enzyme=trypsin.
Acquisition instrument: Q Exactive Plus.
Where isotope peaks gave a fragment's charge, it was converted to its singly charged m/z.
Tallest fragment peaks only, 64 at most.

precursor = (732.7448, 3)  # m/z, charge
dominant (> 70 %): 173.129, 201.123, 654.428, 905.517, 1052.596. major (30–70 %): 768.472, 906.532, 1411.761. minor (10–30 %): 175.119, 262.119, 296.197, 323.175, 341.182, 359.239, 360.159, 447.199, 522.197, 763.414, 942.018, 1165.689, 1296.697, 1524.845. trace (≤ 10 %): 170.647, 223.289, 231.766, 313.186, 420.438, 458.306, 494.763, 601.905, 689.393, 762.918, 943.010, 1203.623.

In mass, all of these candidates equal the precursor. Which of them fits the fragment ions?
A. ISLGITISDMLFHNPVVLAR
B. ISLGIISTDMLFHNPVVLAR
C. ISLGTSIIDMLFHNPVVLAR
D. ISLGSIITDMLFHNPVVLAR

Option C, ISLGTSIIDMLFHNPVVLAR. Compare the matched b and y ions: 11 for A, 11 for B, 13 for C and 11 for D.

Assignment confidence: 0.99
Fragment matches: 173.129 [a2]; 175.119 [y1]; 201.123 [b2]; 296.197 [b3-H2O]; 359.239 [y3]; 360.159 [int IDM]; 458.306 [y4]; 654.428 [y6]; 762.918 [y13++]; 763.414 [y13++ isotope]; 768.472 [y7]; 905.517 [y8]; 942.018 [y17++]; 1052.596 [y9]; 1165.689 [y10]; 1411.761 [y12]; 1524.845 [y13]